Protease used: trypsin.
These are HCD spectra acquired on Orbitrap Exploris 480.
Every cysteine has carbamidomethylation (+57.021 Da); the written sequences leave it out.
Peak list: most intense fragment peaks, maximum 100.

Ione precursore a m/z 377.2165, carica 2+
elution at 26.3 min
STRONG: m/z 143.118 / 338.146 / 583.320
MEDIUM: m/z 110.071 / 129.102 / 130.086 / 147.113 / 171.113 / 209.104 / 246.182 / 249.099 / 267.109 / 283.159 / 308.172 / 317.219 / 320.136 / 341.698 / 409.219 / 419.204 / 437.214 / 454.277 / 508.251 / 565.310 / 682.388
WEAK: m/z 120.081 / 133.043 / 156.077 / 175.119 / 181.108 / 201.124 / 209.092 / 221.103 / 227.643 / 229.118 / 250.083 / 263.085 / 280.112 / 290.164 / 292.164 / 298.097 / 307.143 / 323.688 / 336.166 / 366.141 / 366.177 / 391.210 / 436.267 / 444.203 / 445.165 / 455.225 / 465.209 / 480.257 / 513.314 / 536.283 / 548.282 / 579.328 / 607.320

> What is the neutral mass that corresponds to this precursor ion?
In daltons, 752.418, from (m/z − 1.00728) × 2.

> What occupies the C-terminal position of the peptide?
Lysine (K)

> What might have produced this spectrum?
AVEHAVK (prob. 98%)

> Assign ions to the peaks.
147.113 = y1, 246.182 = y2, 317.219 = y3, 454.277 = y4, 227.643 = y4++, 583.320 = y5, 292.164 = y5++, 682.388 = y6, 341.698 = y6++, 171.113 = b2, 437.214 = b4, 508.251 = b5, 607.320 = b6, 129.102 = y1-H2O, 130.086 = y1-NH3, 436.267 = y4-H2O, 565.310 = y5-H2O, 283.159 = y5-H2O++, 419.204 = b4-H2O, 143.118 = a2, 409.219 = a4, 480.257 = a5, 579.328 = a6, 181.108 = HA-CO internal, 201.124 = VE-CO internal, 209.104 = HA internal, 229.118 = VE internal, 249.099 = EH-H2O internal, 267.109 = EH internal, 308.172 = HAV internal, 320.136 = EHA-H2O internal, 338.146 = EHA internal, 366.177 = VEH internal, 110.071 = Imm-H

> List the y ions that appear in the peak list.
y1, y2, y3, y4, y5 and y6.